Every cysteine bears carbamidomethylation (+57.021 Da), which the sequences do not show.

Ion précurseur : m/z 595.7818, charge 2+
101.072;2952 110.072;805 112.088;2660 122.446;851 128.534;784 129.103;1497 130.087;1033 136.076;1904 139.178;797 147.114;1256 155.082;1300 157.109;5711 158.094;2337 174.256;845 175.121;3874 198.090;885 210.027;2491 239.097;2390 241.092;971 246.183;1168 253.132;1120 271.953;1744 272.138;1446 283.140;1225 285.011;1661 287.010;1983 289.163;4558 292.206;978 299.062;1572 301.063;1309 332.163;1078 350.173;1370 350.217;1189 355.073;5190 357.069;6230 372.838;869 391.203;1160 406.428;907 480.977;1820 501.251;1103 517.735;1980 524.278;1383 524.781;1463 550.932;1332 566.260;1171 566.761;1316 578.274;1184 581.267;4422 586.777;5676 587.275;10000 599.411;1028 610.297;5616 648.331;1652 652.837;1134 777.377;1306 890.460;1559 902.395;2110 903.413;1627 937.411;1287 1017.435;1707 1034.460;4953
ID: RPPSGDYEGGR (confidence 99%)
Mods: none
Molecular formula: C49H75N17O18
Monoisotopic mass: 1189.5476 Da
Cleavages seen: 5 of 10
Precursor neutral mass: 1189.549 Da
Fragment matches:
587.28 prec-17^2
157.11 y1-18
586.78 prec-18^2
610.30 b6
1034.46 y10
289.16 y3
581.27 y5
175.12 y1
112.09 imm(R-17)
158.09 y1-17
902.40 b8
517.74 y10^2
136.08 imm(Y)
1017.44 y10-17
272.14 y3-17
937.41 y9

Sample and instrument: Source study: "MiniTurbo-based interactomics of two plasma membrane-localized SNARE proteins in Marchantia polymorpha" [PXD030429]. Sampled organism(s): Marchantia polymorpha. enzyme=trypsin. Which instrument and fragmentation? Q Exactive and HCD.